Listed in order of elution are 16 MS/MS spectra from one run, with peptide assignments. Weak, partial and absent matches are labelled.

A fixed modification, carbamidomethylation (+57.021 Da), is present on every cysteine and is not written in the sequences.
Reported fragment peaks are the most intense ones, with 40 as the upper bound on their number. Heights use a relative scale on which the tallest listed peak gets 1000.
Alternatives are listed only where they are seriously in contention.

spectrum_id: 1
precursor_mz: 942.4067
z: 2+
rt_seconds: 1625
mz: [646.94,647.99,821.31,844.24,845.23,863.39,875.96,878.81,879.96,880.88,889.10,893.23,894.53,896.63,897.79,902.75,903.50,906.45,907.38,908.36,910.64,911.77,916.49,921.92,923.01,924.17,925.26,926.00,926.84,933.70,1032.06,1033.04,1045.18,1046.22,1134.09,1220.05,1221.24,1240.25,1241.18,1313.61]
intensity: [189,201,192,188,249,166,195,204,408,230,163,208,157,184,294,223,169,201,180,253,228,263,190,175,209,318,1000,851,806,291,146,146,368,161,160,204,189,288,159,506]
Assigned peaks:
y15(2+)	821.31
precursor-H2O(2+)	933.70
Candidates:
1) KNEYESTGSEYGSGYGR - 0.90
Monoisotopic mass: 1882.7969 Da

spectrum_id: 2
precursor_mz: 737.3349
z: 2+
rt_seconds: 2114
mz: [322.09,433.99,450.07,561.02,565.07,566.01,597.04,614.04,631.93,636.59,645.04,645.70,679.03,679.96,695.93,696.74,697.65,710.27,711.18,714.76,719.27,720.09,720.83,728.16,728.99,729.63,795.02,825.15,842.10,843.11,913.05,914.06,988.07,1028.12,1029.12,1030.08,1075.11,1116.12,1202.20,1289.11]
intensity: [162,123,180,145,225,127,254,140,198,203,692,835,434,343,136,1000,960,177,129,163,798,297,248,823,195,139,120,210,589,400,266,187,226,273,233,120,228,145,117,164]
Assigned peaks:
y2 +FR	322.09
y3 +Q	450.07
y4 +D	565.07
y5 +N	679.03
y6 +Y	842.10
y7 +A	913.05
y8 +D	1028.12
y10 +SS	1202.20
y11 +S	1289.11
y11(2+)	645.70
b6	561.02
b7 +A	631.93
b8 +Y	795.02
y6-NH3	825.15
b7-H2O	614.04
precursor-H2O(2+)	728.16
y6 M+1	843.11
y7 M+1	914.06
Candidates:
1) AISSSDAYNDQFR - 0.99
Monoisotopic mass: 1472.6532 Da

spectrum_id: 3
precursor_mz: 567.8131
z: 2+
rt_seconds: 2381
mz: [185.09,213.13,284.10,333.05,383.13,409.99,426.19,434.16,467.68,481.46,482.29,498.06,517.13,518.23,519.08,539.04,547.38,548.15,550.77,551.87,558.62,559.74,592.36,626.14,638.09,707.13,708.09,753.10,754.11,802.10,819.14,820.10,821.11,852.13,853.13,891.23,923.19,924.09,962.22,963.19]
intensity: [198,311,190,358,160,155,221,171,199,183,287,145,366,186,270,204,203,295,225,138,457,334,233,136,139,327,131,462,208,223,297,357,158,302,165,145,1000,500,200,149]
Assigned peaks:
y3 +SVK	333.05
y4 +T	434.16
y6 +CL	707.13
y7 +L	820.10
y8 +A	891.23
y9 +A	962.22
y9(2+)	481.46
y10(2+) +A	517.13
b8	802.10
b5-H2O	409.99
precursor-H2O(2+)	558.62
y6 M+1	708.09
y7 M+1	821.11
y9 M+1	963.19
Candidates:
1) TAAALCLTSVK - 0.99
Monoisotopic mass: 1133.6114 Da

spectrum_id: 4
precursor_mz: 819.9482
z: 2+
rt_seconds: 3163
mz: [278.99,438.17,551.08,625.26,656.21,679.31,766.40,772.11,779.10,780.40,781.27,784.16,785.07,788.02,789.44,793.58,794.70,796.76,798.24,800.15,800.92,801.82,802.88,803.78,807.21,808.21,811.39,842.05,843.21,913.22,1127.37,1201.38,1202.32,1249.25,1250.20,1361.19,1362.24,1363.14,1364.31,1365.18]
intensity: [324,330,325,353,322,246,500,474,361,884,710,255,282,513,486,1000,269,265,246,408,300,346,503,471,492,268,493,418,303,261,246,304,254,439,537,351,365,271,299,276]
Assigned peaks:
y3 +YQK	438.17
y4 +L	551.08
y5 +Q	679.31
y6 +Y	842.05
y7 +A	913.22
y9 +TL	1127.37
y14(2+)	784.16
b12	1201.38
b13 +Y	1364.31
b12 M+1	1202.32
b13 M+1	1365.18
Candidates:
1) AAVAQATLAYQLYQK - 0.98
Monoisotopic mass: 1637.8777 Da

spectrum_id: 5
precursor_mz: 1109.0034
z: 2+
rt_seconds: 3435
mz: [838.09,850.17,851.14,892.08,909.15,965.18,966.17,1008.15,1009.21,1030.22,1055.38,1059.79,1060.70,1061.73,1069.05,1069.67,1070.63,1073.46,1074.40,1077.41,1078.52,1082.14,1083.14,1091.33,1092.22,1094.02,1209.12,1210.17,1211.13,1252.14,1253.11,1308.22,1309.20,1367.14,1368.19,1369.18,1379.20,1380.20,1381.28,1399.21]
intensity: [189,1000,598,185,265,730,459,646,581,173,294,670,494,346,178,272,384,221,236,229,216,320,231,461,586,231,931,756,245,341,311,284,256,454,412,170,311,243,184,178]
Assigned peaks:
y7	850.17
y8 +D	965.18
y9 +E	1094.02
y10 +D	1209.12
y11 +V	1308.22
y12 +A	1379.20
y18(2+)	1073.46
b7	838.09
b8 +A	909.15
b9 +V	1008.15
b11 +DE	1252.14
b12 +D	1367.14
b8-NH3	892.08
y7 M+1	851.14
y8 M+1	966.17
y10 M+1	1210.17
b11 M+1	1253.11
y11 M+1	1309.20
b12 M+1	1368.19
y12 M+1	1380.20
Candidates:
1) AAEYFQQAVDEDPSNELYK - 0.90
Monoisotopic mass: 2215.9910 Da

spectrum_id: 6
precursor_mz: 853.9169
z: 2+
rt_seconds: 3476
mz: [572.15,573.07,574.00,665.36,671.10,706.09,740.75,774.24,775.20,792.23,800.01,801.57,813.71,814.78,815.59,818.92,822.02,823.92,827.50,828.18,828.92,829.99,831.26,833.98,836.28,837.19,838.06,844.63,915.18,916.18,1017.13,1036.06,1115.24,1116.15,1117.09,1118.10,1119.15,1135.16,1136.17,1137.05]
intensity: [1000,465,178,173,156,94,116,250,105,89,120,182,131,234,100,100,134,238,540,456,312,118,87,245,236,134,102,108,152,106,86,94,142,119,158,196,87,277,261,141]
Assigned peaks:
y5	572.15
y6 +V	671.10
y7 +E	800.01
y8 +D	915.18
y10 +SI	1115.24
y12(2+) +DV	665.36
b7	792.23
b9 +DE	1036.06
b10 +V	1135.16
precursor-H2O(2+)	844.63
y5 M+1	573.07
y8 M+1	916.18
y10 M+1	1116.15
Candidates:
1) TEFDVSIDEVPSNVR - 0.90
Monoisotopic mass: 1705.8159 Da

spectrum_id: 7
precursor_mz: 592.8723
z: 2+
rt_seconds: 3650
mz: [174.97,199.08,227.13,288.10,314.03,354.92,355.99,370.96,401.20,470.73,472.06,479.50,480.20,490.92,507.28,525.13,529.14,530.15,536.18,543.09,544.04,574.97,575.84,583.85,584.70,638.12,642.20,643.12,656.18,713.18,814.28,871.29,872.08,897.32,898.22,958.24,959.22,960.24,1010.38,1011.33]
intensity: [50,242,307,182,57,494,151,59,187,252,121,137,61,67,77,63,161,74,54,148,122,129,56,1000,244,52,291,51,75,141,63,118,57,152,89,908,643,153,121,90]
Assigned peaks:
y1 +R	174.97
y2 +L	288.10
y3 +L	401.20
y4 +Q	529.14
y5 +L	642.20
y6 +A	713.18
y7 +T	814.28
y8 +G	871.29
y9 +S	958.24
y9(2+)	479.50
y10(2+) +I	536.18
b2 +LI	227.13
b3 +S	314.03
b4 +G	370.96
b5 +T	472.06
b6 +A	543.09
b7 +L	656.18
b9 +QL	897.32
b10 +L	1010.38
y9-H2O(2+)	470.73
b6-H2O	525.13
b7-H2O	638.12
a2	199.08
precursor-H2O(2+)	583.85
y4 M+1	530.15
y5 M+1	643.12
b9 M+1	898.22
y9 M+1	959.22
b10 M+1	1011.33
Candidates:
1) LISGTALQLLR - 0.99
Monoisotopic mass: 1183.7289 Da

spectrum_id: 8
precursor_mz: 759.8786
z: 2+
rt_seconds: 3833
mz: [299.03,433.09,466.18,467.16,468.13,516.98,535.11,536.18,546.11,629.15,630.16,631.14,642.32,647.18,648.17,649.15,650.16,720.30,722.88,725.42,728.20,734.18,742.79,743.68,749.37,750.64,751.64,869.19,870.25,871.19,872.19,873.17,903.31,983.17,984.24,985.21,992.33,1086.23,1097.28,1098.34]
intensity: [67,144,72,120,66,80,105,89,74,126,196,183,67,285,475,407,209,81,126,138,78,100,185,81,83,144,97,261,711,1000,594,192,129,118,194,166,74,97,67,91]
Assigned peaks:
y4	433.09
y5 +L	546.11
y9	992.33
y6-NH3	642.32
a2	299.03
Candidates:
1) YYEAADFILSQAK - 0.90
Monoisotopic mass: 1517.7402 Da

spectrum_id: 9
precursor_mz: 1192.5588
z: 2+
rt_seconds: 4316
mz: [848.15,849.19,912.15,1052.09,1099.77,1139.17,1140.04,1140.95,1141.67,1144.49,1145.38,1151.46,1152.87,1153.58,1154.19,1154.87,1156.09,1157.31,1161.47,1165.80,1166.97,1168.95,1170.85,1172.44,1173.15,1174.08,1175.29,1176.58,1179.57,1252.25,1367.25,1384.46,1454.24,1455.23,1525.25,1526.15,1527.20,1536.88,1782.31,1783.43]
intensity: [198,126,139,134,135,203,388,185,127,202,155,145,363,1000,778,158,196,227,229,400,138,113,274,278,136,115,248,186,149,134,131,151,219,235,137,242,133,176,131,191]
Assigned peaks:
y7	848.15
y9 +GF	1052.09
y10 +S	1139.17
y11 +L	1252.25
y12 +D	1367.25
y13 +S	1454.24
y14 +A	1525.25
b10-H2O	912.15
y7 M+1	849.19
y13 M+1	1455.23
Candidates:
1) ESQSAVSGLASDLSGFDLDEQTK - 0.90
Monoisotopic mass: 2383.1027 Da

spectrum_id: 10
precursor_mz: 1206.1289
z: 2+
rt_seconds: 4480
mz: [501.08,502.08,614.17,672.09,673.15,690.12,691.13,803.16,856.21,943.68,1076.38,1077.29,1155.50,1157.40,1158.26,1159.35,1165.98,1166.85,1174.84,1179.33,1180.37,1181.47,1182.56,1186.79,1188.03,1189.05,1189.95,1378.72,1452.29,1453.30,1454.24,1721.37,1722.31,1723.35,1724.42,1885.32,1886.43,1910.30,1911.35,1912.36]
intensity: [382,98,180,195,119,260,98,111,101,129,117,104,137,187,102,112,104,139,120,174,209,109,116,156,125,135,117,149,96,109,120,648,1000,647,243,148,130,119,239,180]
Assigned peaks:
y16	1722.31
y17 +Y	1885.32
b11	1189.05
b17	1911.35
b11 M+1	1189.95
y16 M+1	1723.35
y17 M+1	1886.43
b17 M+1	1912.36
Candidates:
1) LLTQAYPTANDFGYEILPSAVK - 0.90
Monoisotopic mass: 2410.2420 Da

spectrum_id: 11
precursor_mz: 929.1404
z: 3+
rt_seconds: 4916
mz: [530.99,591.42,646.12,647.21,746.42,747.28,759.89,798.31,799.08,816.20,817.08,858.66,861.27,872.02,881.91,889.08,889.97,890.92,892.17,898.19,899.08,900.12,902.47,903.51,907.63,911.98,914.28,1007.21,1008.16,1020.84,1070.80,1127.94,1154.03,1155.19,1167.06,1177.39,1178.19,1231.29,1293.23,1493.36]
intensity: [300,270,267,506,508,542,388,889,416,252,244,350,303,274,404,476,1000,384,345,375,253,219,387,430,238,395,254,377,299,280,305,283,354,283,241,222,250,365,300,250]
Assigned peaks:
y5	530.99
y6 +D	646.12
y9 +FDV	1007.21
y14(2+)	747.28
y16(2+) +HI	872.02
y17(2+) +A	907.63
y21(2+)	1167.06
y22(2+) +Q	1231.29
y23(3+) +I	858.66
b11	1293.23
b11(2+)	647.21
b14(2+) +PGA	759.89
b15(2+) +L	816.20
b16(2+) +F	889.97
b19(2+) +FDV	1070.80
b20(2+) +D	1127.94
y19(2+) or b18(2+)	1020.84
y9 M+1	1008.16
Candidates:
1) NPIQEYQVAHIPGALFFDVDGIADR - 0.90
Monoisotopic mass: 2784.3871 Da

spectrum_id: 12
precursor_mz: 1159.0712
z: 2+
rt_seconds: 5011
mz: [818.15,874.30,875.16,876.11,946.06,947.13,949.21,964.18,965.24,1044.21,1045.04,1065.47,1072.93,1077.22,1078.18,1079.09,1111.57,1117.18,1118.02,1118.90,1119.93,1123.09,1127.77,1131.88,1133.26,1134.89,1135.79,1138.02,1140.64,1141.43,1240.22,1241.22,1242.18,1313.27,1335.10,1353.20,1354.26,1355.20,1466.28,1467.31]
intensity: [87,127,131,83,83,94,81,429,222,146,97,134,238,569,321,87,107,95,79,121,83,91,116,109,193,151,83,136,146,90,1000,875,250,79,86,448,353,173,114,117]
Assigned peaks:
y10	1044.21
y12 +PV	1240.22
y13 +L	1353.20
y14 +I	1466.28
b8	964.18
b9 +L	1077.22
b8-H2O	946.06
b8-NH3	947.13
b12-NH3	1313.27
b8 M+1	965.24
y10 M+1	1045.04
b9 M+1	1078.18
y12 M+1	1241.22
y13 M+1	1354.26
y14 M+1	1467.31
Candidates:
1) LAMQEFMILPVGATSFSEAM[Oxidation]K - 0.60

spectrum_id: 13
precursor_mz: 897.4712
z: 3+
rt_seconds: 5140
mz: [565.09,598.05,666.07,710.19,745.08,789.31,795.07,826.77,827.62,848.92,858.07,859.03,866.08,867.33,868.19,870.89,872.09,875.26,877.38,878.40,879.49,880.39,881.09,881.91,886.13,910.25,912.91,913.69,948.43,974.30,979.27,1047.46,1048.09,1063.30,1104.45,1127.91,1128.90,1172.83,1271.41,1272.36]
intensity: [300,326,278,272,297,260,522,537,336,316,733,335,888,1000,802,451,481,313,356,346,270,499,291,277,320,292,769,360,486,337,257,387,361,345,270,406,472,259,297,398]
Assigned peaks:
y5	565.09
y6 +T	666.07
y9 +LAE	979.27
y21(2+)	1047.46
b19(2+)	912.91
b20(2+) +A	948.43
b24(2+)	1172.83
Candidates:
1) LDGLVVIGGVTSNTDAAQLAETFAEAK - 0.90
Monoisotopic mass: 2689.3810 Da

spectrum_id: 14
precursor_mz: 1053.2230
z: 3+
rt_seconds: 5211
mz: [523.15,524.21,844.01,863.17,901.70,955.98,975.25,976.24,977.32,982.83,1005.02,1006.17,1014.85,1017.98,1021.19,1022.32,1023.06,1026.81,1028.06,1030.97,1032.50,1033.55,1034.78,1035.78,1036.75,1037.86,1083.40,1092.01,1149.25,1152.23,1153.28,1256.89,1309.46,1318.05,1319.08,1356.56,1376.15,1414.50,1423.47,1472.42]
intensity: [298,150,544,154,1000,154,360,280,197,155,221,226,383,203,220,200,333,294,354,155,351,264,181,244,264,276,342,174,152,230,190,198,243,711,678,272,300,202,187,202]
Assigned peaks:
y17(2+)	844.01
y18(2+) +D	901.70
y20(2+) +NF	1032.50
y25(2+)	1318.05
y27(2+) +PI	1423.47
b5	523.15
b12	1356.56
b20(2+)	1035.78
b21(2+) +I	1092.01
b24(2+) +IDT	1256.89
y20-H2O(2+)	1023.06
b27-H2O(2+)	1376.15
y9 or y19(2+)	975.25
Candidates:
1) VNVPIPAQYLNFDPNTGAGTIIDTGTVLTR - 0.90
Monoisotopic mass: 3156.6455 Da

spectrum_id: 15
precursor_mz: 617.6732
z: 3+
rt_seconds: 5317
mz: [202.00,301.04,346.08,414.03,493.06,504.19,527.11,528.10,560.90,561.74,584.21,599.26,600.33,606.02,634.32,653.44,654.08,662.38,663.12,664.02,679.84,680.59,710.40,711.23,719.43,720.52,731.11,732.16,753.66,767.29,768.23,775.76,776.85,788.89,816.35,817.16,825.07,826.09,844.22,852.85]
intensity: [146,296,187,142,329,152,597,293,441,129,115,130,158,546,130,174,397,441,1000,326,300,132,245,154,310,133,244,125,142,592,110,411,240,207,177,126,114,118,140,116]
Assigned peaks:
y3 +AQK	346.08
y4 +F	493.06
y5 +L	606.02
y6 +G	663.12
y10(2+)	504.19
y11(2+) +L	560.90
y12(2+) +F	634.32
y13(2+) +G	662.38
y14(2+) +L	719.43
y15(2+) +L	775.76
b2 +SN	202.00
b3 +V	301.04
b4 +L	414.03
b5 +L	527.11
b6 +G	584.21
b7 +F	731.11
b8 +L	844.22
b14(2+)	679.84
b15(2+) +F	753.66
b16(2+) +A	788.89
b17(2+) +Q	852.85
a8 or y16-H2O(2+)	816.35
y6 M+1	664.02
b7 M+1	732.16
Candidates:
1) SNVLLGFLGGTEGLFAQK - 0.99
Monoisotopic mass: 1849.9938 Da

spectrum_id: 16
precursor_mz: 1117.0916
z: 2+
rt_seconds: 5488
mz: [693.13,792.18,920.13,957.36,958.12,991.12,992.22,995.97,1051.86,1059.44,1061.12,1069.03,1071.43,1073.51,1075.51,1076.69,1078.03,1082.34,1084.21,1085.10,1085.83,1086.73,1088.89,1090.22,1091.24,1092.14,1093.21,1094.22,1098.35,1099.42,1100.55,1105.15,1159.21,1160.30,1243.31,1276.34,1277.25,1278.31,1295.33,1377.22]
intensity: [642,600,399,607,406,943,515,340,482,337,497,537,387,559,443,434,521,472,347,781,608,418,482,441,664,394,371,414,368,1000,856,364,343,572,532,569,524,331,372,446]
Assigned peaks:
y5	693.13
y6 +V	792.18
y7 +Q	920.13
y8 +A	991.12
y11 +GDI	1276.34
y12 +T	1377.22
b10	957.36
y8 M+1	992.22
y11 M+1	1277.25
Candidates:
1) VTLAEASALTGDIAQVEEFIR - 0.90
Monoisotopic mass: 2232.1638 Da

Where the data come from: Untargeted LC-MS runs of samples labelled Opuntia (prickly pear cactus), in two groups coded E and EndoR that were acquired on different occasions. The sample was digested using trypsin. Dissociation method: CID. Fragments were measured at unit resolution, so match them within 0.5 m/z.